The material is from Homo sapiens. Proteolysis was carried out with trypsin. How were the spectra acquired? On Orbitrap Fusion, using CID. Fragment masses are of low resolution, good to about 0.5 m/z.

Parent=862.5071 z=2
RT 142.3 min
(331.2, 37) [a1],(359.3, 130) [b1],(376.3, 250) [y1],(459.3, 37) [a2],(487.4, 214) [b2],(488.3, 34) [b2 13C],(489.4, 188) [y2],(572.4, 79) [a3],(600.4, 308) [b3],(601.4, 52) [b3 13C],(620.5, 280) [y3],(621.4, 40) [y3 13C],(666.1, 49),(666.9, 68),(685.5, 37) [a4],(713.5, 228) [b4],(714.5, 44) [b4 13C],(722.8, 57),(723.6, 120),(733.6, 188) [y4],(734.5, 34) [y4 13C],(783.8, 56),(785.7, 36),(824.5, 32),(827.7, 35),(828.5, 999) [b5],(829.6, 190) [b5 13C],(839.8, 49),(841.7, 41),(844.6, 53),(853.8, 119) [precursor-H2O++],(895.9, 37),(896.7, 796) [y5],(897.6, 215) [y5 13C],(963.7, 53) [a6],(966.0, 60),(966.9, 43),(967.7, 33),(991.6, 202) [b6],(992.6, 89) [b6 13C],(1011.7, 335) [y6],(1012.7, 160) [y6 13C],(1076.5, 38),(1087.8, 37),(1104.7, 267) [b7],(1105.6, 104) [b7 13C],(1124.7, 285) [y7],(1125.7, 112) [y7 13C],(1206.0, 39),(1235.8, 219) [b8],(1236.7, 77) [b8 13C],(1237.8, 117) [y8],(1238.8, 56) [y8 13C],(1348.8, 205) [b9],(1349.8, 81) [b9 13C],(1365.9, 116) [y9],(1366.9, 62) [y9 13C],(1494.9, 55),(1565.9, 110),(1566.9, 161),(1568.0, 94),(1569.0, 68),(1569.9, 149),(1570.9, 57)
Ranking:
- [TMT6plex]-EQLIDYLMLK[TMT6plex]: almost certain, 99%
Mods: a TMT 6/10/11-plex tag on the N-terminus and a TMT 6/10/11-plex tag on K10; Chemical formula: C74[13C]8H136N14[15N]2O21S; Bond coverage: 9 of 9; From protein: Erbin (ERBIN, Q96RT1); Taxon: Homo sapiens